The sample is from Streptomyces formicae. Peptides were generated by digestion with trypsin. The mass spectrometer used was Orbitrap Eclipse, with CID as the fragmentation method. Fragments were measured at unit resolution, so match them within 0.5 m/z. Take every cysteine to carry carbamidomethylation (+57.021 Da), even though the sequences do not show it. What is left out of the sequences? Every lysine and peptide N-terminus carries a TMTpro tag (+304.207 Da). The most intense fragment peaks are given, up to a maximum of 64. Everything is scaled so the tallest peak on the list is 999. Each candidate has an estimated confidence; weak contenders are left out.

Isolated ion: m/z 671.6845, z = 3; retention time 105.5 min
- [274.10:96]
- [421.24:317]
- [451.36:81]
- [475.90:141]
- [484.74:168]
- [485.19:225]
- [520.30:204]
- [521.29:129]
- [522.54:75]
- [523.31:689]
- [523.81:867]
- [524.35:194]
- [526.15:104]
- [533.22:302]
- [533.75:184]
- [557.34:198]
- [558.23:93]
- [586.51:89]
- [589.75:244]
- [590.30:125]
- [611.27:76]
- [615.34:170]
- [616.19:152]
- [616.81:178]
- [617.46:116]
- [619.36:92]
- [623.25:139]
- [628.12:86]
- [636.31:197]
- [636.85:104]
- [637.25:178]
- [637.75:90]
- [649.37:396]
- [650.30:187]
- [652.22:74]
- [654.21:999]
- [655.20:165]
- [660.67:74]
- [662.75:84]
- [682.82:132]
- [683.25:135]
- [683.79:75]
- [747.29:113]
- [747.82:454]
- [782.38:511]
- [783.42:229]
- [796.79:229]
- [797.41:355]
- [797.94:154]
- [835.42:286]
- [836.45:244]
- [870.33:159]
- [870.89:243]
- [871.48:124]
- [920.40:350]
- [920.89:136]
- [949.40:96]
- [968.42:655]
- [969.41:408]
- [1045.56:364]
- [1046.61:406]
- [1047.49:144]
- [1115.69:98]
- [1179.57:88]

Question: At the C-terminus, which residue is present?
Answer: R = arginine.

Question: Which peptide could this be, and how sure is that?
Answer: {"SSSTDWPLWEVFVR": "99%"}

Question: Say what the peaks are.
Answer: y2 = 274.10, y3 = 421.24, a2 = 451.36, y4 = 520.30, y8^2 = 523.31, b7^2 = 533.22, b8^2 = 589.75, y9^2 = 616.81, y5 = 649.37, y5 M+1 = 650.30, b9^2 = 682.82, b10^2 = 747.82, b5 = 782.38, b5 M+1 = 783.42, b11^2 = 796.79, y6 = 835.42, b12^2 = 870.89, b13^2 = 920.40, b6 = 968.42, b6 M+1 = 969.41, y8 = 1045.56

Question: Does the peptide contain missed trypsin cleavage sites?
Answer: It has none.

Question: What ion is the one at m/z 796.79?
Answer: Identity of m/z 796.79: b11^2 - the first 11 residues (SSSTDWPLWEV), charge 2+.